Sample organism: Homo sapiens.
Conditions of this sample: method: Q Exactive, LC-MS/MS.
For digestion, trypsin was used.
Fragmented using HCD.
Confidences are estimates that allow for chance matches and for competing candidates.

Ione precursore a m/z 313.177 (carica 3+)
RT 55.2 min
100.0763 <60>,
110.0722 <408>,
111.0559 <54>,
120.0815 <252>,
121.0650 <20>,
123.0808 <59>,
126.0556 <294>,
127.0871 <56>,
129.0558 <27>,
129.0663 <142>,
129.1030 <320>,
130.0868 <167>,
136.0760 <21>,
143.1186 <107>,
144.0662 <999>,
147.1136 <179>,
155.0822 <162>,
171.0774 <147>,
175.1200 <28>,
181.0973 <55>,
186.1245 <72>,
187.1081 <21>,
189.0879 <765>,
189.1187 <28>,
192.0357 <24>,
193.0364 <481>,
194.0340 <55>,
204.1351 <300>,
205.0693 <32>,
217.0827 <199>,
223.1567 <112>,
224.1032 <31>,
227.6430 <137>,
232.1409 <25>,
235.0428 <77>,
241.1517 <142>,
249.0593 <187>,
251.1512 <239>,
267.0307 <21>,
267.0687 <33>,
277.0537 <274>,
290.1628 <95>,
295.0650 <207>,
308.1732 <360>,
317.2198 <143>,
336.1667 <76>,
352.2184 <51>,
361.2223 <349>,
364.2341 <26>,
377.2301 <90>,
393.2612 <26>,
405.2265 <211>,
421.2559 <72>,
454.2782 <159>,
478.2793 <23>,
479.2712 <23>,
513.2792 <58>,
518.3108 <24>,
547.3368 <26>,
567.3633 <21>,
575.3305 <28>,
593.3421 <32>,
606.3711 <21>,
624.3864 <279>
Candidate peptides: {"DTPGLHIGK": "99%"}
PTMs: none | Monoisotopic mass: 936.5029 Da | Share of listed intensity explained: 48% | Cleavages seen: 7 of 8 | Source protein: Short/branched chain specific acyl-CoA dehydrogenase, mitochondrial (ACADSB, P45954) | Measured neutral mass: 936.509 Da | Order not fixed by the main ion series: D1-T2
Fragment annotation:
110.07  immonium H
129.10  y1-H2O
130.09  y1-NH3
147.11  y1
186.12  y2-H2O
187.11  y2-NH3
189.09  a2
204.14  y2
217.08  b2
227.64  y4++
241.15  y7+++
308.17  int(GLH)
317.22  y3
361.22  y7++
364.23  int(LHI)
405.23  int(PGLH)
421.26  int(GLHI)
454.28  y4
518.31  int(PGLHI)
567.36  y5
575.33  int(PGLHIG)
624.39  y6